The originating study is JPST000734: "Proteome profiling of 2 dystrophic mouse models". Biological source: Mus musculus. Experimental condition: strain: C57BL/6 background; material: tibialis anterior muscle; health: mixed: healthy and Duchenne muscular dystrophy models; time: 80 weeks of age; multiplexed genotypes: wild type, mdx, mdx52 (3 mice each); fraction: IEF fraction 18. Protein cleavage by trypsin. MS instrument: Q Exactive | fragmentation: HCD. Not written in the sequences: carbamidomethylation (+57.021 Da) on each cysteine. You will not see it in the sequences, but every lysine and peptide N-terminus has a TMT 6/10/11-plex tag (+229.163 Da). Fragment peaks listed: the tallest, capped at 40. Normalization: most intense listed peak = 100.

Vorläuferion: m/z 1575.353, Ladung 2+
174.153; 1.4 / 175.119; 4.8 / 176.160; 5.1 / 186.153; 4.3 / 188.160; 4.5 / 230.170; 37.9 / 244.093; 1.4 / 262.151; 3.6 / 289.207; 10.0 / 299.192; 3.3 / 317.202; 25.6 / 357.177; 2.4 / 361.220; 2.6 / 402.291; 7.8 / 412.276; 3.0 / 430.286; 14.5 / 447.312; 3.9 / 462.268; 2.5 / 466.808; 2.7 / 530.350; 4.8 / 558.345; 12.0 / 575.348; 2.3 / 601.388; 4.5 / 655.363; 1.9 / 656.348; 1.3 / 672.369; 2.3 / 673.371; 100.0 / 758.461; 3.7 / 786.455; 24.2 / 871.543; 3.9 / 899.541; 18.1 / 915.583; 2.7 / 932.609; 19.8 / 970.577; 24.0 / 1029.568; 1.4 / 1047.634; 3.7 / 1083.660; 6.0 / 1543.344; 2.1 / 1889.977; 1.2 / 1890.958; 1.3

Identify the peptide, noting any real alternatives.
SLQDIIAILGM[+15.9949]DELSEEDKLTVSR
Assignment confidence: 99%

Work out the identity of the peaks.
b4 673.371, whole tag 230.170, b1 317.202, b5 786.455, b7 970.577, y6 932.609, b6 899.541, b2 430.286, b3 558.345, a1 289.207, a2 402.291, b8 1083.660, a3 530.350, y1 175.119, a6 871.543, a5 758.461, y7 1047.634, y2 262.151, b2-H2O 412.276, y6-NH3 915.583, y3 361.220, y4 462.268, int(LQD) 357.177, y5 575.348, b4-H2O 655.363, int(QD) 244.093, b4-NH3 656.348, y15-CH4SO 1889.977

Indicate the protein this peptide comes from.
ATP synthase F(1) complex catalytic subunit beta, mitochondrial (Atp5f1b, P56480), residues 433 to 456.

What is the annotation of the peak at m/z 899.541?
m/z 899.541 is due to b6, that is, the first 6 residues (SLQDII), charge 1+.

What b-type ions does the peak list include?
b1, b2, b3, b4, b5, b6, b7 and b8.